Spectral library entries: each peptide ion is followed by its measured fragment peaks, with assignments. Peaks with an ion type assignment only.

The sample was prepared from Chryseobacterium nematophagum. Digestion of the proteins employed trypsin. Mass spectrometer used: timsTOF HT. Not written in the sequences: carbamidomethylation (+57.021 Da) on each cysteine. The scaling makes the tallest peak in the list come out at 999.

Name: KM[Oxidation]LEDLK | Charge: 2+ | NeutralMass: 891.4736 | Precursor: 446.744
MZ	RA	ion
260.195	130	y2
276.136	44	b2
375.225	165	y3
389.222	44	b3
414.747	126	parent-CH4SO++
471.249	30	internal LEDL
486.256	41	y4-H2O
504.266	233	y4
505.196	235	internal M[Oxidation]LED
518.261	49	b4
569.292	551	b5-CH4SO
615.284	46	b5-H2O
616.269	353	b5-NH3
617.351	635	y5
633.293	999	b5
682.379	143	b6-CH4SO
700.390	829	y6-CH4SO
718.380	35	a6
746.385	121	b6
764.390	483	y6
P(correct): 99%